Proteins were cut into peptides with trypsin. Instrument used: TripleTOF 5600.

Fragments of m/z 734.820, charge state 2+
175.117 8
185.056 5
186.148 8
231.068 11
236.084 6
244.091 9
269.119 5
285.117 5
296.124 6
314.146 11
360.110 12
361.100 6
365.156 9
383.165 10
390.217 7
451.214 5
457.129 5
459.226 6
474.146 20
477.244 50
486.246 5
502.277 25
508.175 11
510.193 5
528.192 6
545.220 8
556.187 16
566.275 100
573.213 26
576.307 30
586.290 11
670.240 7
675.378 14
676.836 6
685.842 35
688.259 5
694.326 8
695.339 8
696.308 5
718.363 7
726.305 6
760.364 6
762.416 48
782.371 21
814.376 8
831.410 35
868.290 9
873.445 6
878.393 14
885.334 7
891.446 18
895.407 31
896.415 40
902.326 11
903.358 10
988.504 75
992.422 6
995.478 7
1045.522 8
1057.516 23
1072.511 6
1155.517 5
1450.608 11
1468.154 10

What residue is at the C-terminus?
Arginine (R).

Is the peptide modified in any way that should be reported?
Yes. Mods: phosphorylation on S5.

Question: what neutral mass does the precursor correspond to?
1467.625 Da [(m/z − 1.00728) × 2].

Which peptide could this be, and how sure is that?
AGANS(ph)PESVVSSQR
Match confidence: 0.90
Other possibilities: none close

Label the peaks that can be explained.
y1 at 175.117; b4 at 314.146; b5-H3PO4 at 383.165; y4-H2O at 459.226; y4 at 477.244; y9-NH3²⁺ at 486.246; y5 at 576.307; y11-H3PO4²⁺ at 586.290; y6 at 675.378; p-H3PO4²⁺ at 685.842; b8-H3PO4 at 696.308; p-NH3²⁺ at 726.305; y7 at 762.416; y8-H2O at 873.445; y8 at 891.446; y9 at 988.504; b10 at 992.422; y10-H3PO4 at 1057.516; y10 at 1155.517
Looks chimeric with: DDENVNSQPFM(ox)R (2+), giving b4 at 474.146; y4 at 566.275; b5 at 573.213; y7 at 895.407